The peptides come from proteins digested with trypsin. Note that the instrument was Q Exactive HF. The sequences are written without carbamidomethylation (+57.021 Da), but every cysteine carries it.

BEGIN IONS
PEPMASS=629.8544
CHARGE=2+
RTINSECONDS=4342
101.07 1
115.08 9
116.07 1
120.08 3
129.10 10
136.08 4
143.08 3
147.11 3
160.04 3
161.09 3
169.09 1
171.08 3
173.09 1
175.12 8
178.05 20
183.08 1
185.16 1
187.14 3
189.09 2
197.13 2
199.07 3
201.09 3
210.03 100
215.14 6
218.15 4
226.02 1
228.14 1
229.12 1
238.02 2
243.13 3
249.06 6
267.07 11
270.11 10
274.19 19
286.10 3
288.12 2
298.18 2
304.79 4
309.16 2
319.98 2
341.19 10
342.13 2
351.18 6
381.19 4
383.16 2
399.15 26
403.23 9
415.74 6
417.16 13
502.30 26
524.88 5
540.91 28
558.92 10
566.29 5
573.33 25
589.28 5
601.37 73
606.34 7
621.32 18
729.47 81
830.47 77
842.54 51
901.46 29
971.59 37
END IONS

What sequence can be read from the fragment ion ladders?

The precursor, m/z 629.8544 with charge state 2+, has neutral mass 1257.694 Da.

The y ladder begins at 19.018 (water plus a proton) and is read from the C-terminus:
y1 175.12: +156.10 = R
y2 274.19: +99.07 = V
y3 403.23: +129.04 = E
y4 502.30: +99.07 = V
y5 601.37: +99.07 = V
y6 729.47: +128.10 = K
y7 842.54: +113.07 = L/I
y8 971.59: +129.05 = E
Spacing between the final y ion and MH+: 287.11 = a gap, perhaps T + W

The b ladder begins at 1.007 (a proton) and is read from the N-terminus:
b2 201.09: +200.08 = a gap, perhaps A + E
b3 288.12: +87.03 = S
b4 417.16: +129.04 = E

Partial sequence: [gap 200.08]SELKVVEVR. L is written for L/I.

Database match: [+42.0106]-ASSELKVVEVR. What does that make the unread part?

200.08: [+42.0106]-AS, 200.080 by calculation
The peptide's calculated mass is 1257.693 Da.

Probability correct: 0.99
Peak assignments: 729.47 y6+; 601.37 y5+; 842.54 y7+; 971.59 y8+; 502.30 y4+; 399.15 b4-H2O+; 573.33 y10++; 274.19 y2+; 417.16 b4+; 270.11 b3-H2O+; 403.23 y3+; 175.12 y1+; 215.14 int EL-CO; 201.09 b2+; 243.13 int EL; 288.12 b3+; 183.08 b2-H2O+; 173.09 a2+; 229.12 int VE